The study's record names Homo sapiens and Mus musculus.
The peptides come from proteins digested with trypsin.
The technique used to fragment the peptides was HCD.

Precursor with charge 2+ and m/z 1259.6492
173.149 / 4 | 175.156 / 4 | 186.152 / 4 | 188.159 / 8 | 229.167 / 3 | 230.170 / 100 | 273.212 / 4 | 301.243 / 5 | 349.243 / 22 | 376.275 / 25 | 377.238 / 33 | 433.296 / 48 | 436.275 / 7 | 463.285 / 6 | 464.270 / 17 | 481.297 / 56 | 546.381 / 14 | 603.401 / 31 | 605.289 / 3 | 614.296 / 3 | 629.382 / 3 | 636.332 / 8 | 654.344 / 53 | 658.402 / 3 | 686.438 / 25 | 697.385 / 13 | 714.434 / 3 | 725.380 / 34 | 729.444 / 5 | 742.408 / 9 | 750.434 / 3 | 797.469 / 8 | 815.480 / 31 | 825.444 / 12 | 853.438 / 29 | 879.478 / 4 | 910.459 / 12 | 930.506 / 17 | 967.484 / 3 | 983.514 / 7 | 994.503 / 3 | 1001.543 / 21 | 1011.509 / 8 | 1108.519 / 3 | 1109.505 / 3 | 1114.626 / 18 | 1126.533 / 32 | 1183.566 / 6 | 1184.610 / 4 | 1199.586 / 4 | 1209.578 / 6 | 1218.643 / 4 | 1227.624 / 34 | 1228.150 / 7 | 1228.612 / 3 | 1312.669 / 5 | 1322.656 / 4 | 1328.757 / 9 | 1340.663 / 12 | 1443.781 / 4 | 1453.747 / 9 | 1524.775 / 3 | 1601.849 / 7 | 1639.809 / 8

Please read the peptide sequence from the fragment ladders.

Taking the precursor at m/z 1259.6492 with its charge of 2+, we get a neutral mass of 2517.284 Da.

Starting from water plus a proton (19.018), the y series reads from the C-terminus:
y1 376.275: +357.257 = K(+229.16)
y2 433.296: +57.021 = G
y3 546.381: +113.085 = L/I
y4 603.401: +57.020 = G
y5 750.434: +147.033 = M(+15.99)
y6 879.478: +129.044 = E
y7 994.503: +115.025 = D
From the final y ion to the whole peptide (MH+): 1523.79 = an open gap

b series read N-terminus first; origin at a proton (1.007):
b1 377.238: +376.231 = F with the terminal +229.16
b2 464.270: +87.032 = S
b3 654.344: +190.074 = W(+3.99)
b4 725.380: +71.036 = A
b5 853.438: +128.058 = Q
b6 910.459: +57.021 = G
b7 1011.509: +101.050 = T
b8 1126.533: +115.024 = D
b10 1340.663: +214.130 = maybe L/I + T; order not shown
b11 1453.747: +113.084 = L/I
b12 1524.775: +71.028 = A
b13 1639.809: +115.034 = D

The steps fix (+229.16)-FSW(+3.99)AQGTD[gap 214.130]LADEM(+15.99)GLGK(+229.16), where a mass stands for residues that they leave open. Any L could be I.

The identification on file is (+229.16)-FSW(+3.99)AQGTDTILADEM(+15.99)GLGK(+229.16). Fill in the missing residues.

The gap of 214.130 is TI, calculated 214.132.
Peptide mass: 2517.283 Da (calculated).

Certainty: very likely, 90%
Assigned peaks: 230.17 is whole tag; 349.24 is a1; 376.28 is y1; 377.24 is b1; 433.30 is y2; 436.28 is a2; 464.27 is b2; 546.38 is y3; 603.40 is y4; 636.33 is b3-H2O; 654.34 is b3; 686.44 is y5-CH4SO; 697.39 is a4; 725.38 is b4; 750.43 is y5; 815.48 is y6-CH4SO; 825.44 is a5; 853.44 is b5; 879.48 is y6; 910.46 is b6; 930.51 is y7-CH4SO; 983.51 is a7; 994.50 is y7; 1001.54 is y8-CH4SO; 1011.51 is b7; 1108.52 is b8-H2O; 1109.51 is b8-NH3; 1114.63 is y9-CH4SO; 1126.53 is b8; 1209.58 is b9-H2O; 1312.67 is a10; 1322.66 is b10-H2O; 1328.76 is y11-CH4SO; 1340.66 is b10; 1443.78 is y12-CH4SO; 1453.75 is b11; 1524.78 is b12; 1601.85 is y14-CH4SO; 1639.81 is b13